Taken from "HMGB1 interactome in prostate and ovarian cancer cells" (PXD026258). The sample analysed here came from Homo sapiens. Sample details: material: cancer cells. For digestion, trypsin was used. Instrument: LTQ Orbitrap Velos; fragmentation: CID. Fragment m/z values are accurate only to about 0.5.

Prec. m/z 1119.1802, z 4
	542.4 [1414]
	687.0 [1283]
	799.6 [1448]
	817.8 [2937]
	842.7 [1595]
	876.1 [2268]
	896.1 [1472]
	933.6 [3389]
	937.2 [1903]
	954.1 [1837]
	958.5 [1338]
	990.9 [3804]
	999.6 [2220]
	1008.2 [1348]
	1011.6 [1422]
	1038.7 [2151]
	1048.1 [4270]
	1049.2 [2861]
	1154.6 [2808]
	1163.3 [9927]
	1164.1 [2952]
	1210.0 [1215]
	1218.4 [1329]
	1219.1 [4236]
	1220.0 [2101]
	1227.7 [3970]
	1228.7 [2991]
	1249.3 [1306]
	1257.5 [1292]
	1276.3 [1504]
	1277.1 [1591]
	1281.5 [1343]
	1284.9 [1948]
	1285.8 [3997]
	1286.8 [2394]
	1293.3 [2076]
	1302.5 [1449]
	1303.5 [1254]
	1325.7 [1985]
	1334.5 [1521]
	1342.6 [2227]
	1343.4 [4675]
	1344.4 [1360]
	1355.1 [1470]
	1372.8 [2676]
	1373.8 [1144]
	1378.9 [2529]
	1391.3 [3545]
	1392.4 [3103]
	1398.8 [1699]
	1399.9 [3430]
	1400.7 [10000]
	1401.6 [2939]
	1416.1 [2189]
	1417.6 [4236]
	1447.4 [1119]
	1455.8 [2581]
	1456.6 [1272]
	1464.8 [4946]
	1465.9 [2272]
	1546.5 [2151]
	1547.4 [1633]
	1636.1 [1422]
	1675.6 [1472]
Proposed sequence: VKLAADEDDDDDDEEDDDEDDDDDDFDDEEAEEKAPVKK, high
Formula: C178H261N43O92 | Monoisotopic mass: 4472.7067 Da | Intensity explained: 37% | Source protein: Nucleophosmin (NPM1, P06748) | Location: 156-194 | Order not shown by the fragments: V1-D12, D23-D27, A31-E32, E33-K34, A35-K39
Annotated peaks: 542.4: y5+, 687.0: y12++, 799.6: y7+, 896.1: b16++, 990.9: y17++, 999.6: y9+, 1048.1: y18++, 1163.3: y20++, 1227.7: y21++, 1257.5: y11+, 1284.9: y22++, 1302.5: b12+, 1303.5: b12+ isotope, 1342.6: y23++, 1372.8: y12+, 1373.8: y12+ isotope, 1399.9: y24++, 1417.6: b13+, 1464.8: y25++, 1546.5: b14+, 1547.4: b14+ isotope, 1675.6: b15+